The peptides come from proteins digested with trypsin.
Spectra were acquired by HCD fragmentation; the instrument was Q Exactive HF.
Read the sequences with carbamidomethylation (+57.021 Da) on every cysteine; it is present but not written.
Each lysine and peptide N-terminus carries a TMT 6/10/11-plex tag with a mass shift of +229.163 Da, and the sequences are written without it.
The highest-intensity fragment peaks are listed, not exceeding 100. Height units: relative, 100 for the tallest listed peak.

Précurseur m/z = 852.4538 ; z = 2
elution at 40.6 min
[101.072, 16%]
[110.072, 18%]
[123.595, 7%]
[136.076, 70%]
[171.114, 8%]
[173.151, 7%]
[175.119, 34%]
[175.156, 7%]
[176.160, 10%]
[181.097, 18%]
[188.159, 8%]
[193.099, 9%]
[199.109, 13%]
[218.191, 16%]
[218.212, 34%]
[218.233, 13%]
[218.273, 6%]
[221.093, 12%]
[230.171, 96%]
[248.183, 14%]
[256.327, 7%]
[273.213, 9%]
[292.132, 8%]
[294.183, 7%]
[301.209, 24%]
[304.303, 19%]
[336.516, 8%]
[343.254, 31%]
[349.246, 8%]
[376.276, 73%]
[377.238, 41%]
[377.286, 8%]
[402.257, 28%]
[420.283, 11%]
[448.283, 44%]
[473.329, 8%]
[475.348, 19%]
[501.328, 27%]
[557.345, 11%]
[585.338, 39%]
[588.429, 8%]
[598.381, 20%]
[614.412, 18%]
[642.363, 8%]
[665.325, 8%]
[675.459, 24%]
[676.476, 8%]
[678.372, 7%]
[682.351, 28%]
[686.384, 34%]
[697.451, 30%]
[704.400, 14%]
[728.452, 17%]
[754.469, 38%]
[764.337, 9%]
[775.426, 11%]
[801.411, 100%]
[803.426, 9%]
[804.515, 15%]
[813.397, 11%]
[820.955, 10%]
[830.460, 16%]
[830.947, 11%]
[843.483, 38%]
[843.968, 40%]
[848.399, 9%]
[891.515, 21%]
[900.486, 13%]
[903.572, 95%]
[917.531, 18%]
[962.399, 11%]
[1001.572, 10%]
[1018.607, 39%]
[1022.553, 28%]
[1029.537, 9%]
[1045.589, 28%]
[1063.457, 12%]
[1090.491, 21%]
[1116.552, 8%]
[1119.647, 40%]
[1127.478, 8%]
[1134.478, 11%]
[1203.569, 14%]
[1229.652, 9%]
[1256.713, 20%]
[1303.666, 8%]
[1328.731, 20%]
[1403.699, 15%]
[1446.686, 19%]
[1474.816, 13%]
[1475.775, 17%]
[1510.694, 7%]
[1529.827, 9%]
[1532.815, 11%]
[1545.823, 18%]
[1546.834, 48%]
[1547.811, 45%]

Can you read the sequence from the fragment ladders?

The precursor at m/z 852.4538, charge 2+, has a neutral mass of 1702.893 Da.

Reading from the C-terminal end, the y series starts at water plus a proton (19.018):
y1 175.119: +156.101 = R
y? 682.351: +507.232 = a gap that this step does not resolve
y? 813.397: +131.046 = M
y? 1090.491: +277.094 = a mass that would fit N + Y
y? 1203.569: +113.078 = L/I
y? 1403.699: +200.130 = a mass that would fit L/I + S, or T + V
Delta mass, final y ion to intact peptide (MH+): 300.20 = A with the terminal +229.16

Start at 1.007 (a proton) and follow the b series from the N-terminus:
b1 301.209: +300.202 = A with the terminal +229.16
b2 402.257: +101.048 = T
b3 501.328: +99.071 = V
b4 614.412: +113.084 = L/I
b5 728.452: +114.040 = N
b6 891.515: +163.063 = Y
b7 1022.553: +131.038 = M

Result: ATVLNYM{507.232}R, incomplete where a mass is shown. L = Leu or Ile.

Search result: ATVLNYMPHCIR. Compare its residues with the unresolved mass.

PHC[Carbamidomethyl]I accounts for the 507.232 gap (calc. 507.226).
Peptide mass: 1702.885 Da (calculated).

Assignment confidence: 99%
Fragment ions: 175.119 y1, 682.351 y5, 813.397 y6, 1090.491 y8, 1203.569 y9, 1403.699 y11, 301.209 b1, 402.257 b2, 501.328 b3, 614.412 b4, 728.452 b5, 891.515 b6, 1022.553 b7, 665.325 y5-NH3, 273.213 a1, 473.329 a3, 110.072 immonium H, 136.076 immonium Y, 230.171 cleaved tag